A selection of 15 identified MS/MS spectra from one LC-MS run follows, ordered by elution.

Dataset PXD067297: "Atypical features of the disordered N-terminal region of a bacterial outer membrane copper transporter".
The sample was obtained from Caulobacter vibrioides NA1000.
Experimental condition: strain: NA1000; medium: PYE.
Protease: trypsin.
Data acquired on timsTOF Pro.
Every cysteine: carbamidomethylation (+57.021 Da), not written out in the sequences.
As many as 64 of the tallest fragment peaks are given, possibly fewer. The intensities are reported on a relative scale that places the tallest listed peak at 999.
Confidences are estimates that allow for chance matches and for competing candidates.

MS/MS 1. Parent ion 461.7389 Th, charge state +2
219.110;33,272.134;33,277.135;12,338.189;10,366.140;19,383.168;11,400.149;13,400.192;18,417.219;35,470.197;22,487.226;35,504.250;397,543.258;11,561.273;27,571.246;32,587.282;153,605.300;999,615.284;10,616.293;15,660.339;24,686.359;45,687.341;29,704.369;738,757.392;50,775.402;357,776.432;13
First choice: FAVTSQNR
ID confidence: almost certain
Share of listed intensity explained: 93%
Bonds covered: 5 of 7
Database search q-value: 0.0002
Annotation:
417.219: y3
504.250: y4
605.300: y5
704.369: y6
775.402: y7
219.110: b2
272.134: y2-17
400.192: y3-17
487.226: y4-17
587.282: y5-18
686.359: y6-18
687.341: y6-17
757.392: y7-18

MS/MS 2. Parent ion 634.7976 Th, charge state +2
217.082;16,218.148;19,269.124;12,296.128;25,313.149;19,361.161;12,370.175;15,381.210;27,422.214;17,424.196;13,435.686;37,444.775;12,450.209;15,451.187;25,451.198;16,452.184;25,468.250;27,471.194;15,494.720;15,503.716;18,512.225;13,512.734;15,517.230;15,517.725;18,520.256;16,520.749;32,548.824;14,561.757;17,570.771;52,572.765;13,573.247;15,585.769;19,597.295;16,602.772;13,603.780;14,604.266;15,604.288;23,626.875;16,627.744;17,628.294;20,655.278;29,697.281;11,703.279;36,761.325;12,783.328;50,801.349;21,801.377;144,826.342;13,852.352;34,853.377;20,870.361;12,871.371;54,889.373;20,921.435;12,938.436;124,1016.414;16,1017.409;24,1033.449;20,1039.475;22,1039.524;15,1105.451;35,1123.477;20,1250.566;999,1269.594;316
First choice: QTTHGFESYAK
ID confidence: almost certain
Share of listed intensity explained: 28%
Bonds covered: 9 of 10
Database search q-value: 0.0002
Annotation:
218.148: y2
381.210: y3
468.250: y4
597.295: y5
801.377: y7
938.436: y8
1039.475: y9
520.256: y9^2
570.771: y10^2
801.349: b7
561.757: b10^2
313.149: b3-18
450.209: b4-18
451.198: b4-17
655.278: b6-17
783.328: b7-18
870.361: b8-18
871.371: b8-17
435.686: b8-18^2
1033.449: b9-18
517.230: b9-18^2
1105.451: b10-17

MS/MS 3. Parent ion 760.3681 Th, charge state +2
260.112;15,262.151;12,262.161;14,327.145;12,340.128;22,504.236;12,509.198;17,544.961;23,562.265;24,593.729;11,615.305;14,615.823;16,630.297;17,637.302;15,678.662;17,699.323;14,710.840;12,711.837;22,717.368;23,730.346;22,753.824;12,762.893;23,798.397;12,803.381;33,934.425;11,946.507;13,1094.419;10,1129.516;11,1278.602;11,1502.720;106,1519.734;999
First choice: VFQGERPMAQDNK
ID confidence: highly likely
Share of listed intensity explained: 70%
Bonds covered: 5 of 12
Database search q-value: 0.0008
Annotation:
504.236: y4
803.381: y7
637.302: y11^2
710.840: y12^2
717.368: b6
630.297: b11^2
1519.734: precursor

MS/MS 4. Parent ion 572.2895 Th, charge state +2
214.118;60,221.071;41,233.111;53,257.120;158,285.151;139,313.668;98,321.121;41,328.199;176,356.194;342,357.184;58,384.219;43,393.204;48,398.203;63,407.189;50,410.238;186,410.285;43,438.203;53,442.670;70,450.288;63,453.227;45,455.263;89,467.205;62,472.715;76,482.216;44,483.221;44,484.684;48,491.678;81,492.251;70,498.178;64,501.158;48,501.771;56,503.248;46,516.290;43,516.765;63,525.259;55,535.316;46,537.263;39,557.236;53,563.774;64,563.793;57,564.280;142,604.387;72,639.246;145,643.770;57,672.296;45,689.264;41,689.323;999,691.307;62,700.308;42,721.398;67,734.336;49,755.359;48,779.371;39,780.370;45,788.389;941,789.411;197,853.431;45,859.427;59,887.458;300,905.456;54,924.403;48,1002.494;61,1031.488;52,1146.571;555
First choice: AANVVDGNVER
ID confidence: highly likely
Share of listed intensity explained: 45%
Bonds covered: 3 of 10
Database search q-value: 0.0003
Annotation:
689.323: y6
788.389: y7
887.458: y8
257.120: b3
356.194: b4
455.263: b5
672.296: y6-17
492.251: y9-18^2
328.199: a4
563.774: precursor-17^2
214.118: NV internal

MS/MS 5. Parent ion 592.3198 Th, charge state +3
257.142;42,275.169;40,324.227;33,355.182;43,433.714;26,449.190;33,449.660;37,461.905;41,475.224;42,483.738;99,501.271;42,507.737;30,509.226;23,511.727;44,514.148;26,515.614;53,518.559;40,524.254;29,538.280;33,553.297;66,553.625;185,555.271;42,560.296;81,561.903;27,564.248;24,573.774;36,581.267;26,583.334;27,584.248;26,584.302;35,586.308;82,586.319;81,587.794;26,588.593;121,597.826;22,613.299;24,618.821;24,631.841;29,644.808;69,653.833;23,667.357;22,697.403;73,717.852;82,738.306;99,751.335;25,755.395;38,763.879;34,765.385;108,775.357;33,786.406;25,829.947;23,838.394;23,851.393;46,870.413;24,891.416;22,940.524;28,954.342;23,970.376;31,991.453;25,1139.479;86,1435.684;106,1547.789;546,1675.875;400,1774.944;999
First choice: VKLENDHEIIAHTAGK
ID confidence: highly likely
Share of listed intensity explained: 54%
Bonds covered: 7 of 15
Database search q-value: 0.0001
Annotation:
275.169: y3
257.142: y5^2
697.403: y7
717.852: y13^2
1547.789: y14
1675.875: y15
631.841: b11^2
786.406: b14^2
587.794: y11-17^2
644.808: y12-17^2
765.385: y14-18^2
324.227: b3-17
586.319: precursor-18^3
1774.944: precursor

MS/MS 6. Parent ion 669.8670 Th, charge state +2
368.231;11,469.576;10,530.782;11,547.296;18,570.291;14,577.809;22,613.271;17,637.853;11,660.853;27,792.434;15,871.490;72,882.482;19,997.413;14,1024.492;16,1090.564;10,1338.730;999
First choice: ALPADAPRPGAFR
ID confidence: highly likely
Share of listed intensity explained: 90%
Bonds covered: 3 of 12
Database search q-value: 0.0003
Annotation:
547.296: y5
871.490: y8
577.809: y11^2
792.434: b8
660.853: precursor-18^2
1338.730: precursor

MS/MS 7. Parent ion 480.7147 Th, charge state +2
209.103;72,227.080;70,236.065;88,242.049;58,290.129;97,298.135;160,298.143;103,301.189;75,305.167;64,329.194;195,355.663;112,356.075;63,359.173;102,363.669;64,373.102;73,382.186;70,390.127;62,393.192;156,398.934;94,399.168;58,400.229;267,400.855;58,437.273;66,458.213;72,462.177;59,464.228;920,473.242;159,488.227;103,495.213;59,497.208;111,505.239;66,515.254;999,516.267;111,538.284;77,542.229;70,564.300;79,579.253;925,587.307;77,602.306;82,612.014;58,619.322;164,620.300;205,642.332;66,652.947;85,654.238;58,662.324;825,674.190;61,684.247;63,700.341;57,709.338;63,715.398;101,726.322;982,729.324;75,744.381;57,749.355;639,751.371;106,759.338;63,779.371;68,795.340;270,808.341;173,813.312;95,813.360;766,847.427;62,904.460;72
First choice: FSFDAAM[Oxidation]R
ID confidence: almost certain
Share of listed intensity explained: 63%
Bonds covered: 5 of 7
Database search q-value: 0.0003
Annotation:
393.192: y3
464.228: y4
579.253: y5
290.129: y5^2
726.322: y6
363.669: y6^2
813.360: y7
497.208: b4
329.194: y3-64
400.229: y4-64
515.254: y5-64
662.324: y6-64
749.355: y7-64
795.340: y7-18

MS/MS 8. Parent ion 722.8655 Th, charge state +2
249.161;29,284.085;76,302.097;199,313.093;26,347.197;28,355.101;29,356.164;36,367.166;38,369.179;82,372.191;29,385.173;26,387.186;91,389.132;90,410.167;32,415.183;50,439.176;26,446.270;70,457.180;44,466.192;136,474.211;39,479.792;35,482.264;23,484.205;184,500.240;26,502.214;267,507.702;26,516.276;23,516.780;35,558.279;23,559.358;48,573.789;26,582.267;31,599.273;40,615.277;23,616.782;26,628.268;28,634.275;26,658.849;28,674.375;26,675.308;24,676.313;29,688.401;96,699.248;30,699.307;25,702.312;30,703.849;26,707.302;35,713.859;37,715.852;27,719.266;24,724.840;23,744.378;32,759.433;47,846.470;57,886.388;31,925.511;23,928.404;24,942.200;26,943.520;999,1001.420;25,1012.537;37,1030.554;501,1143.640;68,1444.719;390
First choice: EGDISPSAELVATR
ID confidence: almost certain
Share of listed intensity explained: 62%
Bonds covered: 8 of 13
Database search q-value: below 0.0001
Annotation:
446.270: y4
559.358: y5
688.401: y6
759.433: y7
846.470: y8
943.520: y9
1030.554: y10
1143.640: y11
302.097: b3
415.183: b4
502.214: b5
599.273: b6
886.388: b9
925.511: y9-18
1012.537: y10-18
284.085: b3-18
484.205: b5-18
387.186: a4
713.859: precursor-18^2
385.173: PSAE internal

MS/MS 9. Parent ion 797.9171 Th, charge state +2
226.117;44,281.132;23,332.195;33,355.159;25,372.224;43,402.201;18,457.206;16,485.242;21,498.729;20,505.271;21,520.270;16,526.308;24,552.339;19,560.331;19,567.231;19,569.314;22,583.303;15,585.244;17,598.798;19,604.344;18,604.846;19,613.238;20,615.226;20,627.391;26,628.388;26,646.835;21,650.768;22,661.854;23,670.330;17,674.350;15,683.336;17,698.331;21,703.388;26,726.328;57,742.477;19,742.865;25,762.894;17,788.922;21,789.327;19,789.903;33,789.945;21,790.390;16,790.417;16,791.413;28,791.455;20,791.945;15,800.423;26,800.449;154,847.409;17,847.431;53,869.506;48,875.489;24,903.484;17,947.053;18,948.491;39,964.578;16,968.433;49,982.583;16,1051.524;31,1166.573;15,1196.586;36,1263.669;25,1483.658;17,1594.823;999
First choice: AMADSHLELPVVNAK
ID confidence: highly likely
Share of listed intensity explained: 51%
Bonds covered: 5 of 14
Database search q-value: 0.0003
Annotation:
332.195: y3
627.391: y6
869.506: y8
982.583: y9
560.331: y10^2
613.238: b6
726.328: b7
968.433: b9
964.578: y9-18
585.244: a6
698.331: a7
788.922: precursor-18^2
1594.823: precursor

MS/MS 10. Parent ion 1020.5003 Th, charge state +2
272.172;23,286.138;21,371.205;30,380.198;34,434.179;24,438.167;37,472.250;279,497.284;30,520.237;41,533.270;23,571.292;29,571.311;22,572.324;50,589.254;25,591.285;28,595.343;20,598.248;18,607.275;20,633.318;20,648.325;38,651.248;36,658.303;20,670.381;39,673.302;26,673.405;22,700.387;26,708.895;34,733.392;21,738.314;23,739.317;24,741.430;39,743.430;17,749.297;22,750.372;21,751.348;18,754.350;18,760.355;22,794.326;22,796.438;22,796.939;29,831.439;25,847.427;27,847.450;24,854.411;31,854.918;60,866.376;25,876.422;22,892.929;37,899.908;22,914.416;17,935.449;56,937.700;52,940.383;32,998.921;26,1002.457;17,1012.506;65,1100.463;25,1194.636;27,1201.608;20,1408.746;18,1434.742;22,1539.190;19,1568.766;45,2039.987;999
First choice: VAYNGTMGAYAEAAVVPAER
ID confidence: highly likely
Share of listed intensity explained: 50%
Bonds covered: 5 of 19
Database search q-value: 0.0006
Annotation:
472.250: y4
571.311: y5
670.381: y6
741.430: y7
935.449: y18^2
1568.766: b16
589.254: b6-17
2039.987: precursor

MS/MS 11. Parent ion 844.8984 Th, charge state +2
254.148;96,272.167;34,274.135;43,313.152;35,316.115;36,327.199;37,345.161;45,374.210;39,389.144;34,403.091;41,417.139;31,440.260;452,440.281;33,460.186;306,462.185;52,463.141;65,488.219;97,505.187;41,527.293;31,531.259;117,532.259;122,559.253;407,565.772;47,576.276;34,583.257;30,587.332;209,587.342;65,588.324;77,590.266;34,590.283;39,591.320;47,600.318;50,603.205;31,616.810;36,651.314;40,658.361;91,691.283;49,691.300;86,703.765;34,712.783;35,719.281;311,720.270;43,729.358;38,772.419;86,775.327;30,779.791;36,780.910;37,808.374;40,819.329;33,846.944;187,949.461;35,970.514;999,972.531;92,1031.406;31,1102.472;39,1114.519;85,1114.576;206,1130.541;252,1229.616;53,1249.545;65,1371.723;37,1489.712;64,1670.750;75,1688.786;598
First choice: ACLDVCPTNAFPAPR
ID confidence: almost certain
Share of listed intensity explained: 64%
Bonds covered: 10 of 14
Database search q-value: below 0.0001
Annotation:
272.167: y2
440.260: y4
587.332: y5
658.361: y6
772.419: y7
970.514: y9
1130.541: y10
565.772: y10^2
1229.616: y11
729.358: y13^2
345.161: b3
460.186: b4
559.253: b5
719.281: b6
1102.472: b10
1249.545: b11
531.259: a5
1688.786: precursor
313.152: PTN internal
488.219: CLDV internal

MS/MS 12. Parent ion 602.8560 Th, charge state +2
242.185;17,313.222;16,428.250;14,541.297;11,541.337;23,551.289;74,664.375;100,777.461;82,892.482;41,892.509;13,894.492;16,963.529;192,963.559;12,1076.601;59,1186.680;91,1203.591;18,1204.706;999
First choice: KLADLLQFTR
ID confidence: almost certain
Share of listed intensity explained: 91%
Bonds covered: 6 of 9
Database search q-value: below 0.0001
Annotation:
551.289: y4
664.375: y5
777.461: y6
892.482: y7
963.529: y8
1076.601: y9
242.185: b2
313.222: b3
428.250: b4
541.337: b5
1204.706: precursor

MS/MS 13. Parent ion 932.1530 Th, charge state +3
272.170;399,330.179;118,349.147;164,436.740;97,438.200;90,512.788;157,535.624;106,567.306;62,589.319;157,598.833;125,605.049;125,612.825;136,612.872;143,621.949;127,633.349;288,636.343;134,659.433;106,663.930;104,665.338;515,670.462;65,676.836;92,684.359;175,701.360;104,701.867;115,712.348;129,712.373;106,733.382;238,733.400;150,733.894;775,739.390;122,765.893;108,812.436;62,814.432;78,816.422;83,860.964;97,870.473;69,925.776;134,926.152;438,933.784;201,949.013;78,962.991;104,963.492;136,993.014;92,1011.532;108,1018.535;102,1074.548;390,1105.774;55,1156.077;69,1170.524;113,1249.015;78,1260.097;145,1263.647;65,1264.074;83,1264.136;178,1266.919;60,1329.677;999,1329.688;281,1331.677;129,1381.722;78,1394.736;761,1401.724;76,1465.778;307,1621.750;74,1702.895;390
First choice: RQDVALEPITAAEAPSAGFPEASLTPR
ID confidence: highly likely
Share of listed intensity explained: 48%
Bonds covered: 8 of 26
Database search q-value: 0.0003
Annotation:
272.170: y2
870.473: y8
1074.548: y10
1329.677: y13
665.338: y13^2
812.436: b7
633.349: b12^2
1394.736: b13
1465.778: b14
733.382: b14^2
962.991: b19^2
1011.532: b20^2
589.319: b11-17^2
816.422: b16-18^2
1702.895: b17-18
926.152: precursor-18^3
963.492: b19^2 13C

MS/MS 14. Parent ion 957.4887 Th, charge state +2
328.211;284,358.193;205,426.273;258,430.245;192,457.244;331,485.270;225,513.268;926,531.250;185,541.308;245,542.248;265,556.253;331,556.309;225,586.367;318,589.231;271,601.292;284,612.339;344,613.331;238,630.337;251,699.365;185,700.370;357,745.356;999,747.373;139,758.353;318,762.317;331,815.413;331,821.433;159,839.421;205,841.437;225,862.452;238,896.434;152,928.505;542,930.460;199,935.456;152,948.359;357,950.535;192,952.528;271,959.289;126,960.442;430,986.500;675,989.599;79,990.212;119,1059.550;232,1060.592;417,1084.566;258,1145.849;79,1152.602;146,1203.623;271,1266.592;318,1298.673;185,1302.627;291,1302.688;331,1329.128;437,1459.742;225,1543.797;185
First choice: AVADVGVSSAAGALDPTAWR
ID confidence: highly likely
Share of listed intensity explained: 28%
Bonds covered: 6 of 19
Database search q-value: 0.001
Annotation:
630.337: y5
745.356: y6
986.500: y9
1302.627: y13
513.268: b6
612.339: b7
699.365: b8
841.437: y7-17
839.421: b10-18
485.270: a6

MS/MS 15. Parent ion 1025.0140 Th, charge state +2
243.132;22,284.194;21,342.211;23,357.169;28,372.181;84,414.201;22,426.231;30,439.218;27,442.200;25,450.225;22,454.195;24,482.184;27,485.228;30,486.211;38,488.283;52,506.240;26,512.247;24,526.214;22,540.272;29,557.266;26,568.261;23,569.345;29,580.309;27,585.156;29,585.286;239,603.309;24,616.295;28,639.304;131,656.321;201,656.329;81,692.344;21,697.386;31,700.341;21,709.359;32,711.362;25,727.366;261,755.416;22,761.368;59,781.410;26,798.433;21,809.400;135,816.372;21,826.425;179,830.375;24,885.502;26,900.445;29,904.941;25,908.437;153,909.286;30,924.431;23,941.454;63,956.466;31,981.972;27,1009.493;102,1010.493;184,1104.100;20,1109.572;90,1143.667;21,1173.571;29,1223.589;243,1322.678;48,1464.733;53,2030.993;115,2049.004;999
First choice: LEENVAAVDVTFSADELAR
ID confidence: almost certain
Share of listed intensity explained: 71%
Bonds covered: 13 of 18
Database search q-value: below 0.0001
Annotation:
488.283: y4
603.309: y5
761.368: y7
908.437: y8
1009.493: y9
1223.589: y11
1322.678: y12
1464.733: y14
243.132: b2
372.181: b3
486.211: b4
585.286: b5
656.321: b6
727.366: b7
826.425: b8
941.454: b9
342.211: y3-17
656.329: y6-18
568.261: b5-17
639.304: b6-17
709.359: b7-18
809.400: b8-17
924.431: b9-17
798.433: a8
2049.004: precursor